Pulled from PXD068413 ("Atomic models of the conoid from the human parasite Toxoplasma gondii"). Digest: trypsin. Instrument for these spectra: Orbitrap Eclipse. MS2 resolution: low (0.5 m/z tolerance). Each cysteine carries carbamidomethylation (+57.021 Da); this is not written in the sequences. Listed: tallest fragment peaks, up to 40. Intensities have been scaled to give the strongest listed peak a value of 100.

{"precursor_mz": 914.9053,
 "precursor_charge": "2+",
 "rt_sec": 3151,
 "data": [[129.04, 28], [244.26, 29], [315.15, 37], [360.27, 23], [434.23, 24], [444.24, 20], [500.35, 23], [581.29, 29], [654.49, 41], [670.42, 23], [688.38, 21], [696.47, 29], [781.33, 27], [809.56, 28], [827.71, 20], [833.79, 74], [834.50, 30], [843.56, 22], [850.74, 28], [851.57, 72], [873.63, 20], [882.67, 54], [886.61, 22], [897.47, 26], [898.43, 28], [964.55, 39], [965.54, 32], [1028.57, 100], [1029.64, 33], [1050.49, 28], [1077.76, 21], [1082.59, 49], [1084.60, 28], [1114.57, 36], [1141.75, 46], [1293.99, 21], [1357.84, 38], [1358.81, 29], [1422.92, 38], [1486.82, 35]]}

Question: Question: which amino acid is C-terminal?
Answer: Arginine, written R.

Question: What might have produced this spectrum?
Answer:
* GEGVESELGQM[Oxidation]DFSTAR - confident

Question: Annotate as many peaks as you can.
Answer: 434.23 y4, 581.29 y5, 696.47 y6, 843.56 y7, 1028.57 y9, 1141.75 y10, 1357.84 y12, 1486.82 y13, 886.61 y16^2, 244.26 b3, 688.38 b7, 670.42 b7-H2O, 444.24 a5, 1029.64 y9 M+1, 1358.81 y12 M+1